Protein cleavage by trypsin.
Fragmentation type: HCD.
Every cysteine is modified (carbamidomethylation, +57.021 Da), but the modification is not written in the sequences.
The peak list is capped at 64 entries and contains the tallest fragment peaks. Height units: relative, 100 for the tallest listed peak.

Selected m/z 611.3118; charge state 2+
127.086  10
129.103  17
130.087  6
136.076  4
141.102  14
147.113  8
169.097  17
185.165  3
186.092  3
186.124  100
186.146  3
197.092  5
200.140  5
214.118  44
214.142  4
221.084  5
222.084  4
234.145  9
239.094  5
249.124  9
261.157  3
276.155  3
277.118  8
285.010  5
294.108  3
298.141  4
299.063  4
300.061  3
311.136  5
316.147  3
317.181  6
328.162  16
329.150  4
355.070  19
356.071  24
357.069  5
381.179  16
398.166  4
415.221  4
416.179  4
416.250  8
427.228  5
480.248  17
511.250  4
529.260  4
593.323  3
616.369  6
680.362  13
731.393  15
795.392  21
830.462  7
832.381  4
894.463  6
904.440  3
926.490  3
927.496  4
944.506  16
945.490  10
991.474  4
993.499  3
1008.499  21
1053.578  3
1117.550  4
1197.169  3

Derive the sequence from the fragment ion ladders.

From precursor m/z 611.3118 and charge 2+, the neutral mass comes to 1220.609 Da.

y ions in order from the C-terminus, measured from water plus a proton (19.018):
y1 147.113: +128.095 = K
y2 234.145: +87.032 = S
y3 381.179: +147.034 = M(+15.99)
y4 480.248: +99.069 = V
y5 593.323: +113.075 = L/I
y6 680.362: +87.039 = S
y7 795.392: +115.030 = D
y8 894.463: +99.071 = V
y9 1008.499: +114.036 = N
Delta mass, final y ion to intact peptide (MH+): 213.12 = maybe G + R, or N + V; order not shown

From the N-terminus, the b series, with one proton (1.007) as its origin:
b2 214.118: +213.111 = maybe G + R, or N + V; order not shown
b3 328.162: +114.044 = N
b4 427.228: +99.066 = V

The steps fix {213.111}NVDSLVM(+15.99)SK, where a mass stands for residues that they leave open. I and L are not distinguished.

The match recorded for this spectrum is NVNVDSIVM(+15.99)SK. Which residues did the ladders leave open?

213.111 Da is NV, whose residues add up to 213.111.
Whole peptide: calculated 1220.607 Da, measured 1220.609.

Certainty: almost certain
Fragment matches: y1-H2O 129.103; y1-NH3 130.087; y1 147.113; a2 186.124; b2-NH3 197.092; b2 214.118; y2 234.145; b3-NH3 311.136; y3-CH4SO 317.181; b3 328.162; y3 381.179; internal VDSI 415.221; internal NVDS 416.179; y4-CH4SO 416.250; b4 427.228; y4 480.248; y5 593.323; y6-CH4SO 616.369; y6 680.362; y7-CH4SO 731.393; y7 795.392; y8-CH4SO 830.462; y8 894.463; y9-CH4SO 944.506; y9-NH3 991.474; y9 1008.499